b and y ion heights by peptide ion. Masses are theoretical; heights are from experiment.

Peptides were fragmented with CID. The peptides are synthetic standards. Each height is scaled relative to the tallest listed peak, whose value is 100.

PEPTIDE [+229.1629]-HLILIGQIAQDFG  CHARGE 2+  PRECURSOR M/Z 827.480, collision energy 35
338.135,2 y3+
367.229,1 b1+
438.797,2 b6++
466.193,7 y4+
480.313,7 b2+
502.826,26 b7++
537.230,7 y5+
559.368,27 b8++
593.397,28 b3+
594.887,16 b9++
650.314,7 y6+
658.916,12 b10++
706.481,29 b4+
716.430,100 b11++
778.373,12 y7+
789.964,67 b12++
819.565,19 b5+
835.394,1 y8+
876.587,6 b6+
948.479,6 y9+
1004.645,13 b7+
1061.563,9 y10+
1117.729,25 b8+
1188.767,20 b9+
1431.852,2 b11+

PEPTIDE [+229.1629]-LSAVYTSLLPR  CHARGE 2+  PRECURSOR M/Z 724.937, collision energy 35
272.172,8 y2+
343.254,22 b1+
385.256,4 y3+
430.286,21 b2+
498.340,5 y4+
501.323,30 b3+
585.372,8 y5+
600.392,50 b4+
686.420,16 y6+
763.455,20 b5+
849.483,48 y7+
864.503,12 b6+
948.551,31 y8+
951.535,18 b7+
1019.588,30 y9+
1064.619,19 b8+
1106.620,100 y10+
1177.703,32 b9+
1274.756,4 b10+

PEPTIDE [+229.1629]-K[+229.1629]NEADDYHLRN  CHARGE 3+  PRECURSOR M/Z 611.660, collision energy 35
270.156,2 y4++
294.218,2 b1++
351.688,4 y5++
402.246,4 y3+
409.201,1 y6++
415.760,16 b3++
451.279,8 b4++
466.715,2 y7++
502.233,1 y8++
508.792,54 b5++
539.305,7 y4+
566.755,100 y9++
587.428,11 b1+
623.776,1 y10++
647.838,9 b7++
701.471,4 b2+
702.368,30 y5+
716.367,12 b8++
772.909,7 b9++
817.395,15 y6+
830.514,14 b3+
932.422,2 y7+
1003.459,4 y8+
1016.578,1 b5+
1132.502,1 y9+
1294.668,1 b7+

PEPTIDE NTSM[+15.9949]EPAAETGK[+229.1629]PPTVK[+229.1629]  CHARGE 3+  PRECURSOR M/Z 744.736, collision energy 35
337.226,1 y4++
376.276,10 y1+
385.752,37 y5++
450.165,4 b4+
475.344,5 y2+
564.381,6 y6++
576.392,5 y3+
579.208,17 b5+
592.892,21 y7++
643.416,31 y8++
673.445,53 y4+
676.261,6 b6+
707.937,27 y9++
731.856,68 b12++
770.497,74 y5+
778.974,4 y11++
780.382,4 b13++
818.335,5 b8+
827.501,100 y12++
828.909,33 b14++
879.432,3 b15++
892.022,17 y13++
928.967,6 b16++
947.378,5 b9+
965.540,6 y14++
1009.056,12 y15++
1048.425,3 b10+
1462.704,6 b12+